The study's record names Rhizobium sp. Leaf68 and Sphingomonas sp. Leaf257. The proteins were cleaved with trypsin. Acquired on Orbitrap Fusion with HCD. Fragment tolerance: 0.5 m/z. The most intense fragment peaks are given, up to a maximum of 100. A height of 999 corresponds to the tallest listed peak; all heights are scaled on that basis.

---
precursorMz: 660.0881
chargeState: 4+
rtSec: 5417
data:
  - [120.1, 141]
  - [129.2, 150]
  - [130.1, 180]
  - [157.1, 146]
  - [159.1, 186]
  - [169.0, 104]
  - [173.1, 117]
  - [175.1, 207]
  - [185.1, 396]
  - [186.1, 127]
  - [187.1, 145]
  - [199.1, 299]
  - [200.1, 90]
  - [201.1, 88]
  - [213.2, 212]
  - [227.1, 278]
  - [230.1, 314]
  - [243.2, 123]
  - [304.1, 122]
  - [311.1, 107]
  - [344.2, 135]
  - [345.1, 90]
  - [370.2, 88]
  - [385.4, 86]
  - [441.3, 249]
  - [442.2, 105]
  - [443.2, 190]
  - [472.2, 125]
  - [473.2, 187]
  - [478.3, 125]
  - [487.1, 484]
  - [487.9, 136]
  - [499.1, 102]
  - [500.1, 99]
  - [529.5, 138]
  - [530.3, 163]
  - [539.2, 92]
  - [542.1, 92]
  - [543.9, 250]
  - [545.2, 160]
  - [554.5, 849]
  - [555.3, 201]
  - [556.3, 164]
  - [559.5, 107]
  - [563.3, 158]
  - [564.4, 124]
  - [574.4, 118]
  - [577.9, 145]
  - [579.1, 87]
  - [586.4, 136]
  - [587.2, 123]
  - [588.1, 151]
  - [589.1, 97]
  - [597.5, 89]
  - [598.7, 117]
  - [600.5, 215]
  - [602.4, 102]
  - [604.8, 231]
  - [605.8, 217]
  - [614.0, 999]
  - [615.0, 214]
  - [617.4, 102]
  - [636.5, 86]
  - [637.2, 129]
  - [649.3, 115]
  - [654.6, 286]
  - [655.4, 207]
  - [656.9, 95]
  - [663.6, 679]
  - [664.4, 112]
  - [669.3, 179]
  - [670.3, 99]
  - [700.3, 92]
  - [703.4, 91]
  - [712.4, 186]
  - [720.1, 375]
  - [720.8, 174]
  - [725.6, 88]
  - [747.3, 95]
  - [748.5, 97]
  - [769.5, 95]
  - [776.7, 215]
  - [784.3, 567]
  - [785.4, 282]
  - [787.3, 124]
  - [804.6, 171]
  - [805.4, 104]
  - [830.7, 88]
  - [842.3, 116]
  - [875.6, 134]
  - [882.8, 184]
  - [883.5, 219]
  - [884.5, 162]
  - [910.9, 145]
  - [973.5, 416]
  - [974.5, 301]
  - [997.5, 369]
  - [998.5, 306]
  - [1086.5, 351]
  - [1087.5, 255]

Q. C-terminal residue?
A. Arginine (R)

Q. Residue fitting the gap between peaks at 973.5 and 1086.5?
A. Peak-to-peak difference 113.0; matches leucine or isoleucine (L/I), residue mass 113.1.

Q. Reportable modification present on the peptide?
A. No, there is none to report.

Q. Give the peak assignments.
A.
y1: 175.1
y2: 304.1
y3: 441.3
y5: 669.3
y6: 784.3
y7: 883.5
y8: 997.5
y10 2+: 614.0
y11 2+: 663.6
y12 2+: 720.1
y13 2+: 776.7
b5: 700.3
b6: 787.3
b8: 973.5
b8 2+: 487.1
b9: 1086.5
b9 2+: 543.9
b10 2+: 600.5
b11 2+: 656.9
Imm-W: 159.1
y5 iso1: 670.3
y6 iso1: 785.4
b8 iso1: 974.5
b9 iso1: 1087.5

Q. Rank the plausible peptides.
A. LDREWSGELLIVTQNVDDLHER (99%)

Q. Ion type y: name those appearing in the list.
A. y1, y2, y3, y5, y6, y7, y8, y10, y11, y12 and y13.

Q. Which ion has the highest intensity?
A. m/z 614.0 is y10 2+: the last 10 residues (TQNVDDLHER), charge 2+.